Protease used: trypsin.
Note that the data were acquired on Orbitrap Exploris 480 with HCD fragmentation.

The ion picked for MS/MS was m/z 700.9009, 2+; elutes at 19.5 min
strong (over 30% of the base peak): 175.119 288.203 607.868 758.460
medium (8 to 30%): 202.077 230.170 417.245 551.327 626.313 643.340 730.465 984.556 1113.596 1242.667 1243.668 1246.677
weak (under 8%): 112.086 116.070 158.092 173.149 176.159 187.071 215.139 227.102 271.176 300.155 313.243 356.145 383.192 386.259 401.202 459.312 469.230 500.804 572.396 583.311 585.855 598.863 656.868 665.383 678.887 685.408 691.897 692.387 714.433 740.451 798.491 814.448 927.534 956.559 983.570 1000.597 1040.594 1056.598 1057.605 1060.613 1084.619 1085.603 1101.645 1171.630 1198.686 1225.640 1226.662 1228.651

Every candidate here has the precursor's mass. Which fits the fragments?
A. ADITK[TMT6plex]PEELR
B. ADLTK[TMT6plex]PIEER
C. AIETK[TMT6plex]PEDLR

Candidate A.

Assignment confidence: 99%
Explained peaks:
* 607.868 = y8++
* 288.203 = y2+
* 175.119 = y1+
* 758.460 = b5+
* 643.340 = y5+
* 230.170 = tag ion
* 1113.596 = b8+
* 626.313 = y5-NH3+
* 551.327 = y7++
* 417.245 = y3+
* 730.465 = a5+
* 984.556 = b7+
* 691.897 = parent-H2O++
* 1101.645 = y7+
* 356.145 = internal PEE
* 1085.603 = a8+
* 500.804 = y6++
* 665.383 = y9++
* 1000.597 = y6+
* 572.396 = internal ITK[TMT6plex]
* 271.176 = y2-NH3+
* 227.102 = internal PE
* 158.092 = y1-NH3+
* 740.451 = b5-H2O+
* 459.312 = internal TK[TMT6plex]
* 692.387 = parent-NH3++
* 187.071 = b2+
* 983.570 = y6-NH3+
* 469.230 = internal PEEL
* 1084.619 = y7-NH3+
* 598.863 = y8-H2O++
* 300.155 = b3+
* 401.202 = b4+
* 656.868 = y9-NH3++
* 383.192 = b4-H2O+
* 112.086 = imm. R-NH3
* 685.408 = internal TK[TMT6plex]PE
* 215.139 = internal IT
* 956.559 = a7+